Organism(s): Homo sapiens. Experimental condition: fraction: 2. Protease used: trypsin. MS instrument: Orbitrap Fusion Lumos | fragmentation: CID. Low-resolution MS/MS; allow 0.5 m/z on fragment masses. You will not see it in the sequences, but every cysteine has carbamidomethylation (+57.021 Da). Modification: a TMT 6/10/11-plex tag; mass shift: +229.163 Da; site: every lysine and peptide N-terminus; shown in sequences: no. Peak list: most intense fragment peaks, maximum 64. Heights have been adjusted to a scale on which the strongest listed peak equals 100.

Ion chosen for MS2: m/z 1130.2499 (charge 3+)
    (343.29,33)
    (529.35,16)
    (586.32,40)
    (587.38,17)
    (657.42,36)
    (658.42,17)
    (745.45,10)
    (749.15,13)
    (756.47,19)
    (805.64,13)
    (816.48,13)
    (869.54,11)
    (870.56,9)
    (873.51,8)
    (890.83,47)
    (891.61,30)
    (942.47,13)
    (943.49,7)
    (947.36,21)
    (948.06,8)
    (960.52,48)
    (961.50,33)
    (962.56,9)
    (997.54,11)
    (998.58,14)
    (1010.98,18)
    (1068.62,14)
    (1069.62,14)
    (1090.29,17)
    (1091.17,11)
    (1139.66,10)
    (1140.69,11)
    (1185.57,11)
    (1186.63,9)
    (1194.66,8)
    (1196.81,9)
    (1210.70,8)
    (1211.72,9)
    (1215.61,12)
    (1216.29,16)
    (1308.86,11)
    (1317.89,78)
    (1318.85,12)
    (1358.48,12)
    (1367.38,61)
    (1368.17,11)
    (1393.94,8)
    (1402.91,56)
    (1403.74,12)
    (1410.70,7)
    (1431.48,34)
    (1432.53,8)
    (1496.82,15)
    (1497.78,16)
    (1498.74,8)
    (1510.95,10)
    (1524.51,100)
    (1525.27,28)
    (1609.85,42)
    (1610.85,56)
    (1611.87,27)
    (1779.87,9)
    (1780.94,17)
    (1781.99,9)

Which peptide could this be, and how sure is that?
TLDGEAGSPAGPDVLPTDGQAAAAQLVAGWPAR, 0.99

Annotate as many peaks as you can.
y3 (343.29), y4 (529.35), y5 (586.32), y5 isotope (587.38), y6 (657.42), y6 isotope (658.42), b5 (745.45), b14++ (749.15), y7 (756.47), b15++ (805.64), b6 (816.48), y8 (869.54), b7 (873.51), y18++ (890.83), b8-H2O (942.47), b8-H2O isotope (943.49), y19++ (947.36), b8 (960.52), b8 isotope (961.50), y9 (997.54), y10 (1068.62), b21++ (1090.29), y11 (1139.66), b11 (1185.57), b11 isotope (1186.63), b24++ (1196.81), y12 (1210.70), y25++ (1215.61), b14 (1496.82), b14 isotope (1497.78), b15 (1609.85), y18 (1779.87)